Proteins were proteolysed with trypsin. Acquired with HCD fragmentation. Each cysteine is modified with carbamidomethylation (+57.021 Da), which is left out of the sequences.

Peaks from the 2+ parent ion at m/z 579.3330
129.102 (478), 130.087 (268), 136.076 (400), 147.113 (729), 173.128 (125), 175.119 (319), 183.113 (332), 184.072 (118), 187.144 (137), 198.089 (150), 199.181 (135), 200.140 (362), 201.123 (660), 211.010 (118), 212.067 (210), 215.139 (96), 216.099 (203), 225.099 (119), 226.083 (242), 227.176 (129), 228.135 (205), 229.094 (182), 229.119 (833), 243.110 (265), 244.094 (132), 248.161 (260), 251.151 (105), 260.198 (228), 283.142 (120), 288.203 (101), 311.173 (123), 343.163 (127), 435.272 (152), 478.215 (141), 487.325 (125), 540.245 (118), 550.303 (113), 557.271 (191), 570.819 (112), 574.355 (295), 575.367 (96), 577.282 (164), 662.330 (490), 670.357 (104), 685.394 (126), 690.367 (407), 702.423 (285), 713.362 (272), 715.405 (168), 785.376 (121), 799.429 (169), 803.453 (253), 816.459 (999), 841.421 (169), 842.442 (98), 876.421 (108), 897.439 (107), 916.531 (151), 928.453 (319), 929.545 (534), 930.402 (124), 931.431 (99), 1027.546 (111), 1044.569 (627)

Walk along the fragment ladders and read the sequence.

The precursor ion at m/z 579.3330 carries charge 2+, so its neutral mass is 1156.651 Da.

y ladder, starting at 19.018 for water plus a proton, read from the C-terminus:
y1 147.113: +128.095 = K
y2 260.198: +113.085 = L/I
y4 487.325: +227.127 = a gap (could be A + R, or L/I + N, or Q + V, in either order)
y5 574.355: +87.030 = S
y6 702.423: +128.068 = Q
y7 816.459: +114.036 = N
y8 929.545: +113.086 = L/I
y9 1044.569: +115.024 = D
Delta mass, final y ion to intact peptide (MH+): 113.09 = L/I

b ladder, read from the N-terminal end, beginning with a proton (1.007):
b2 229.119: +228.112 = a gap (could be D + L/I, or E + V, or M + P, in either order)
b 785.376: +556.257 = an open gap
Beyond the last b ion, up to the whole peptide (MH+, less water): 354.27 = an open gap

Given the precursor mass, the b ion at 785.376 and the y ion at 487.325 break bonds that are 114.04 apart: N
Given the precursor mass, the b ion at 785.376 and the y ion at 260.198 break bonds that are 113.09 apart: L/I

matched_peptide = IDINQSNIIK; calculated_mass = 1156.645 Da. The mass differences alone cannot distinguish L from I.

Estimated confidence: 0.99
What each peak is: y7 = 816.46, b2 = 229.12, y1 = 147.11, a2 = 201.12, y9 = 1044.57, y8 = 929.55, y1-H2O = 129.10, int(IN-CO) = 200.14, y5 = 574.36, y6 = 702.42, y1-NH3 = 130.09, int(NQ) = 243.11, y2 = 260.20, int(IN) = 228.14, int(QS) = 216.10, y7-NH3 = 799.43, int(QS-H2O) = 198.09, int(II-CO) = 199.18, int(II) = 227.18, int(DIN) = 343.16, y6-NH3 = 685.39, y4 = 487.33, b7 = 785.38, precursor-NH3^2 = 570.82, y9-NH3 = 1027.55